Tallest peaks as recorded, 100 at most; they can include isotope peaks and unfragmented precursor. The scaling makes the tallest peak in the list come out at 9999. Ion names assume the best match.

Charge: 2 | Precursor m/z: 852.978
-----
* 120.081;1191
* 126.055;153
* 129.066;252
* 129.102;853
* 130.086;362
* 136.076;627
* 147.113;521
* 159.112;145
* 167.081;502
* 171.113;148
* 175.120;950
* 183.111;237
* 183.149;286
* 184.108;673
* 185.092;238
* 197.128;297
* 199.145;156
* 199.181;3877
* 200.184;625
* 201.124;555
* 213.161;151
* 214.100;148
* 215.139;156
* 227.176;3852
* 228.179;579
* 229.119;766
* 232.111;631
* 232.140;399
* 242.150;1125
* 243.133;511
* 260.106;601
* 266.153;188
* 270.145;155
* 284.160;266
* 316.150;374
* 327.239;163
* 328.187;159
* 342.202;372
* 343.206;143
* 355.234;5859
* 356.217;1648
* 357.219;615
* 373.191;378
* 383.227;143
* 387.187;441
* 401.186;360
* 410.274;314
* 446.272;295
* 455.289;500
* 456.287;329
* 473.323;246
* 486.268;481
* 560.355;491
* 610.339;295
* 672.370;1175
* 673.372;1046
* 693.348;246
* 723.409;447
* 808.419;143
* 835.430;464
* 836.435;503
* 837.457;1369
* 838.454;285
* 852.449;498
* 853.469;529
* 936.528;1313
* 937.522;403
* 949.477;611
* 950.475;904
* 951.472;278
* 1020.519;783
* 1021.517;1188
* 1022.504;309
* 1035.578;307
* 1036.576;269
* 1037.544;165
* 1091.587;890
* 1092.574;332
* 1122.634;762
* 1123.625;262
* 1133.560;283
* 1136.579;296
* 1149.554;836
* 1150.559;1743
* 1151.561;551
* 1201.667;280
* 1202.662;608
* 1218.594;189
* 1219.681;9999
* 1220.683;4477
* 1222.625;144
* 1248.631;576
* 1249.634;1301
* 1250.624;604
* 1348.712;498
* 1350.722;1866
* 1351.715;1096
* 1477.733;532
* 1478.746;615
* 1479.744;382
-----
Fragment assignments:
mz,ion
129.10,y1-H2O
130.09,y1-NH3
136.08,Imm-Y
147.11,y1
167.08,PS-H2O internal
171.11,GL internal
185.09,PS internal
199.15,VV internal
199.18,a2
200.18,a2 iso1
227.18,b2
228.18,b2 iso1
232.11,QM-CO internal
242.15,LQ internal
260.11,QM internal
284.16,PSV internal
327.24,a3
355.23,b3
373.19,LQM internal
383.23,PSVV internal
473.32,y4
486.27,b4
560.36,y5
610.34,y11++
723.41,y6
837.46,y7
838.45,y7 iso1
936.53,y8
1035.58,y9
1036.58,y9 iso1
1122.63,y10
1201.67,y11-H2O
1202.66,y11-NH3
1219.68,y11
1220.68,y11 iso1
1350.72,y12
1351.72,y12 iso1
Rank 1: LLQMPSVVNYSGLRK
Probability correct: 99%
Monoisotopic mass: 1703.9393 Da; Matched intensity: 59%; Protein's organism: Homo sapiens; Measured neutral mass: 1703.941 Da

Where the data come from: Biological source: Homo sapiens. Sample details: material: cell line; strain: OVCAR5. Proteolysis was carried out with trypsin. How were the ions fragmented? By HCD.